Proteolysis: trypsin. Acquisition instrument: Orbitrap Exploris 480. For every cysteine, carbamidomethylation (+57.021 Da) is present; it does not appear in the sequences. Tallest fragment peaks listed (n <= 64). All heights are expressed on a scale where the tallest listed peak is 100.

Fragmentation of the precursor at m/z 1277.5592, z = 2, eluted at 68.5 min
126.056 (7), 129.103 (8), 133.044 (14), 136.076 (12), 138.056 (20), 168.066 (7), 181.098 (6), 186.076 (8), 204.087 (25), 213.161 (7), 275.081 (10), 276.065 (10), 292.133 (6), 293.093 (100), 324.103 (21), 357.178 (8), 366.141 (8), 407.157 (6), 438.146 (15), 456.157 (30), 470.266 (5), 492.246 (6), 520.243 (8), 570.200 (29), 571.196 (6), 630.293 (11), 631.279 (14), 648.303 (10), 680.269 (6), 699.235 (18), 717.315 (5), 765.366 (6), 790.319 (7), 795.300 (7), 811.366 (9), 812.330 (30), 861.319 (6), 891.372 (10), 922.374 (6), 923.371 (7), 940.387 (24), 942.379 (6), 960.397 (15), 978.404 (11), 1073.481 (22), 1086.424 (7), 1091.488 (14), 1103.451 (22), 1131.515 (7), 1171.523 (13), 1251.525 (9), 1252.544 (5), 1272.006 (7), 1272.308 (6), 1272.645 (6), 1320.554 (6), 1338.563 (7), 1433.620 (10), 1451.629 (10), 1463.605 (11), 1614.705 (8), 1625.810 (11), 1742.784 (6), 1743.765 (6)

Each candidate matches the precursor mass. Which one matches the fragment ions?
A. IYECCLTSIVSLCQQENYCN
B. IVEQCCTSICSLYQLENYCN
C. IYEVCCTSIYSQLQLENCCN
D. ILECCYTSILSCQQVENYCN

(B)
The counts of b and y ions that match are 6 for A, 20 for B, 1 for C and 6 for D.

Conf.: near certain
Ion assignments: 133.044: Imm-C(cam); 136.076: Imm-Y; 213.161: b2+; 275.081: y2-H2O+; 276.065: y2-NH3+; 292.133: internal YQ; 293.093: y2+; 324.103: internal YC; 357.178: internal VEQ; 407.157: internal ENY; 438.146: y3-H2O+; 456.157: y3+; 470.266: b4+; 492.246: internal SLYQ; 520.243: internal LENY; 570.200: y4+; 630.293: b5+; 699.235: y5+; 790.319: b6+; 795.300: y6-NH3+; 812.330: y6+; 891.372: b7+; 922.374: y7-H2O+; 923.371: y7-NH3+; 940.387: y7+; 960.397: b8-H2O+; 978.404: b8+; 1073.481: b9-H2O+; 1086.424: y8-NH3+; 1091.488: b9+; 1103.451: y8+; 1251.525: b10+; 1320.554: b11-H2O+; 1338.563: b11+; 1433.620: b12-H2O+; 1451.629: b12+; 1463.605: y11+; 1614.705: b13+; 1742.784: b14+